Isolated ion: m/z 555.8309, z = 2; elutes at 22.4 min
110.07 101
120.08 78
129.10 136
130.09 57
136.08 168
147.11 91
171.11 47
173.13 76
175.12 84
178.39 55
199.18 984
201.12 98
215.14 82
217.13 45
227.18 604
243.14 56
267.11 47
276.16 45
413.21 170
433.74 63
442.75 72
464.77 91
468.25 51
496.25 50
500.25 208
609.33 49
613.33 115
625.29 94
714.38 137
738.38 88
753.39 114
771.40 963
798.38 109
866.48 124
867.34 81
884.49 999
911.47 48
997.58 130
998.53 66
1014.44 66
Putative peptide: LLIGTLSHEK (prob. 99%)
Formula: C50H87N13O15
Monoisotopic mass: 1109.6445 Da
Error: +2.5 ppm
Share of listed intensity explained: 81%
Backbone bonds with an ion: 9 of 9
Observed mass: 1109.647 Da
Order not fixed by the main ion series: none
Assigned peaks: 110.07 (immonium H), 129.10 (y1-18), 130.09 (y1-17), 147.11 (y1), 171.11 (IG internal), 173.13 (LS-28 internal), 199.18 (a2), 201.12 (LS internal), 215.14 (TL internal), 227.18 (b2), 267.11 (HE internal), 276.16 (y2), 413.21 (y3), 433.74 (y8-18^2+), 442.75 (y8^2+), 500.25 (y4), 613.33 (y5), 714.38 (y6), 753.39 (y7-18), 771.40 (y7), 866.48 (y8-18), 884.49 (y8), 997.58 (y9)

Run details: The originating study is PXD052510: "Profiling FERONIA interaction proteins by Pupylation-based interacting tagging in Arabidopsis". The sample was taken from Arabidopsis thaliana. Experimental condition: strain: Col-0; extract: anti-FLAG immunoprecipitation of pupylated proteins. Digest: trypsin. Which instrument and fragmentation? Orbitrap Fusion Lumos and HCD.